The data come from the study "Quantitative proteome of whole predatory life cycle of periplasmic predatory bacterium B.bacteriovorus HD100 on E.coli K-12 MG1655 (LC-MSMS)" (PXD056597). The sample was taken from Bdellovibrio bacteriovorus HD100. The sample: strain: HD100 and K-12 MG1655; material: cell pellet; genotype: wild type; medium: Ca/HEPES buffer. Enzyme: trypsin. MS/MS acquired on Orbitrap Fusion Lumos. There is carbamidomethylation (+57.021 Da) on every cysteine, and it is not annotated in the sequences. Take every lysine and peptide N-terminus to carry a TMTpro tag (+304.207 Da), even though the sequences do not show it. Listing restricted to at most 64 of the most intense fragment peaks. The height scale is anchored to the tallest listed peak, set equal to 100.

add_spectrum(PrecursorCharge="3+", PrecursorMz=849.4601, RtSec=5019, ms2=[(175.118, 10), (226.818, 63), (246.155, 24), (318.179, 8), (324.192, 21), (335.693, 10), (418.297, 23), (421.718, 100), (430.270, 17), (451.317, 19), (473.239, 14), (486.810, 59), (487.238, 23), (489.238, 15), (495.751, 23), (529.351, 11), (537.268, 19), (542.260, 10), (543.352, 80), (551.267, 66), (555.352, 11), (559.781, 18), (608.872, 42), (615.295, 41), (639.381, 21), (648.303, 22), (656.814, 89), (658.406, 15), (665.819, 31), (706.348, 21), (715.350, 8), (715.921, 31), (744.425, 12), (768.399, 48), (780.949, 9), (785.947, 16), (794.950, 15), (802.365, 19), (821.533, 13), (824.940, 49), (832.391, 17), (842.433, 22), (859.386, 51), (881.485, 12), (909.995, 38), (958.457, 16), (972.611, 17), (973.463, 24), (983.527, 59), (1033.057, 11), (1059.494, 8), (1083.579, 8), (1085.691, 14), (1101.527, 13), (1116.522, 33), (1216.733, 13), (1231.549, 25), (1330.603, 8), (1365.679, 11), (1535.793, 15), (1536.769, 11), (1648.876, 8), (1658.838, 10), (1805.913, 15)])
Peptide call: RADIVLLMVDGTVGPTDQDAR
Confidence: almost certain, 99%
Chemical formula: C102[13C]7H185N29[15N]2O36S
Calculated mass: 2545.3495 Da
Explained intensity: 42%
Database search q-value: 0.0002
Protein match: GTPase Der (engA, Q6MLR3)
Residues: 262-282
Taxon: Bdellovibrio bacteriovorus
Order taken from the database: R1-D3, I4-V5, P15-D17, Q18-D19
Marked peaks: 175.118 y1, 246.155 y2, 489.238 y4, 802.365 y7, 859.386 y8, 958.457 y9, 1059.494 y10, 1116.522 y11, 1231.549 y12, 1330.603 y13, 665.819 y13(2+), 324.192 b3(2+), 430.270 b5(2+), 972.611 b6, 486.810 b6(2+), 1085.691 b7, 543.352 b7(2+), 1216.733 b8, 608.872 b8(2+), 658.406 b9(2+), 715.921 b10(2+), 744.425 b11(2+), 794.950 b12(2+), 656.814 y13-H2O(2+), 785.947 b12-H2O(2+)